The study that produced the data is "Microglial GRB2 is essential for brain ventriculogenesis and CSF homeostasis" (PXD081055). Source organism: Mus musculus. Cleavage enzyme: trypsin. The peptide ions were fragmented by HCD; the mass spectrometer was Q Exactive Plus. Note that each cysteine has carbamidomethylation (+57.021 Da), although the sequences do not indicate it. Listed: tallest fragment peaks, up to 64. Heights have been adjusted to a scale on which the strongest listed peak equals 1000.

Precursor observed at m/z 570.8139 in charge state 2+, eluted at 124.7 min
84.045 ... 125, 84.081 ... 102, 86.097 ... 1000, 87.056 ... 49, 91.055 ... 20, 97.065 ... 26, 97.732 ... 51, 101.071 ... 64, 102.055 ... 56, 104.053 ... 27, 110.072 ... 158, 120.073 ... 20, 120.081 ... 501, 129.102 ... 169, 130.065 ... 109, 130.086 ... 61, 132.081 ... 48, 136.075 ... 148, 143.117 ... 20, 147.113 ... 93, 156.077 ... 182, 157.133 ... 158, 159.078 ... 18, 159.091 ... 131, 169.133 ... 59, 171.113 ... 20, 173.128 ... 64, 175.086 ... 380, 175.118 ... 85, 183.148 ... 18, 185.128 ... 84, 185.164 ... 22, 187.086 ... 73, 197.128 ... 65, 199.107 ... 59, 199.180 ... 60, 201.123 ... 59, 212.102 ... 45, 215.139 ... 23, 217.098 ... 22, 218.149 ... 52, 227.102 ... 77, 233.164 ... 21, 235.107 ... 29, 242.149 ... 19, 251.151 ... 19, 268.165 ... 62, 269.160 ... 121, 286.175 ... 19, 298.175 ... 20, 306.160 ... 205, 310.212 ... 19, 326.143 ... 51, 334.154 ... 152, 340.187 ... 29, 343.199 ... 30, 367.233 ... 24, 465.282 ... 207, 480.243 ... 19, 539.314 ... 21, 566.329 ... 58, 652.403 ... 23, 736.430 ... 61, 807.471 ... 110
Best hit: FWAGLTPVLH (high, 99%)
PTMs: none | Precursor mass error: +0.4 ppm | Bond coverage: 6 of 9 | Source protein: F-box/LRR-repeat protein 16 (Fbxl16, A2RT62) | Cleavage: one end was not made by the enzyme | Residues the ladder does not order: F1-W2, G4-L5, P7-V8
Fragment matches: 86.097 Imm-L/I, 110.072 Imm-H, 120.081 Imm-F, 143.117 int GL-CO, 156.077 y1, 159.091 Imm-W, 169.133 int PV-CO, 171.113 int GL, 197.128 int PV, 199.107 int TP, 215.139 int LT, 242.149 int AGL, 251.151 y2-H2O, 269.160 y2, 298.175 int TPV, 306.160 a2, 310.212 int PVL, 334.154 b2, 343.199 int AGLT, 465.282 y4, 566.329 y5, 736.430 y7, 807.471 y8